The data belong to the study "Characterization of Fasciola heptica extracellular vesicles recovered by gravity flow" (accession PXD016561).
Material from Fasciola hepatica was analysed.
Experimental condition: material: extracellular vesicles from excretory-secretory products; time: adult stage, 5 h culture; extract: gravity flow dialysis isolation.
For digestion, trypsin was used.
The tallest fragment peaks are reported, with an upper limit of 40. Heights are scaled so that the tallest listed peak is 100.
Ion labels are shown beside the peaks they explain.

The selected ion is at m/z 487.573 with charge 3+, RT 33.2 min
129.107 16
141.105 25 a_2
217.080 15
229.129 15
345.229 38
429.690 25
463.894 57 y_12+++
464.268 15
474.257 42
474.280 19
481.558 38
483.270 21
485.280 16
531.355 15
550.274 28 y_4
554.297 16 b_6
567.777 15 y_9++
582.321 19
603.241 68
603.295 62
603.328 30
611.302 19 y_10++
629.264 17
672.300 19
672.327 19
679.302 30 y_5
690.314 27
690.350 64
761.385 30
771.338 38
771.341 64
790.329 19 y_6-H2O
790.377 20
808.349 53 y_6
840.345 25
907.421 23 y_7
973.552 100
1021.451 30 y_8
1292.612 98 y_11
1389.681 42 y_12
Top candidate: APASINVEEDC[Carbamidomethyl]KK - almost certain
Elemental formula: C60H101N17O23S; Theoretical neutral mass: 1459.6977 Da; Explained intensity: 34%; Cleavages seen: 9 of 12; Observed mass: 1459.697 Da; Order not fixed by the main ion series: D10-K13